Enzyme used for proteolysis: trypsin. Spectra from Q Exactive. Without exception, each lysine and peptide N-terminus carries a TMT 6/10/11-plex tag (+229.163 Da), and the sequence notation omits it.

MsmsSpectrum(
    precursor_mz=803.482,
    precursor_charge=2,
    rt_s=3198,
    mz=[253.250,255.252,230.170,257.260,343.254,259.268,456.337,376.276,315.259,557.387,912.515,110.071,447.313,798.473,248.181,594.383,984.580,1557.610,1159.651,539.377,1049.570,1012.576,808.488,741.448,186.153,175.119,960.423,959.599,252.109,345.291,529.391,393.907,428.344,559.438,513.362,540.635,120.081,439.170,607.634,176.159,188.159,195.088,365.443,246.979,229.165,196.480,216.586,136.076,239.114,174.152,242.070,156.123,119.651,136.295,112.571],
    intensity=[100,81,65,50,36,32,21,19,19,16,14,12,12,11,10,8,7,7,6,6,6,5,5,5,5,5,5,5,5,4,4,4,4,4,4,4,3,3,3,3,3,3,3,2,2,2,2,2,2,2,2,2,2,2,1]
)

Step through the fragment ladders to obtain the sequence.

The 2+ precursor at m/z 803.482 corresponds to a neutral mass of 1604.949 Da.

Starting from water plus a proton (19.018), the y series reads from the C-terminus:
y1 376.276: +357.258 = K(+229.16)
y2 447.313: +71.037 = A
y3 594.383: +147.070 = F
y4 741.448: +147.065 = F
y5 798.473: +57.025 = G
y6 912.515: +114.042 = N
y7 1049.570: +137.055 = H
The last y ion falls 556.39 short of MH+, which corresponds to a stretch of undetermined residues

b ions read from the N-terminal end; the starting point is a proton (1.007):
b1 343.254: +342.247 = L/I with the terminal +229.16
b2 456.337: +113.083 = L/I
b3 557.387: +101.050 = T
b5 808.488: +251.101 = a gap that could be H + N
b7 1012.576: +204.088 = a gap that could be F + G
b8 1159.651: +147.075 = F
Last b ion to MH+ minus water: 428.30 = a gap that could be A + K(+229.16)

LLTHNGFFAK is the matched peptide, and its calculated mass is 1604.944 Da. The ladders do not distinguish L from I.

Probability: 0.99
Fragment annotation:
110.071 H immonium
120.081 F immonium
230.170 cleaved tag
315.259 a1
343.254 b1
376.276 y1
428.344 a2
447.313 y2
456.337 b2
529.391 a3
539.377 b3-H2O
557.387 b3
594.383 y3
741.448 y4
798.473 y5
808.488 b5
912.515 y6
984.580 a7
1012.576 b7
1049.570 y7
1159.651 b8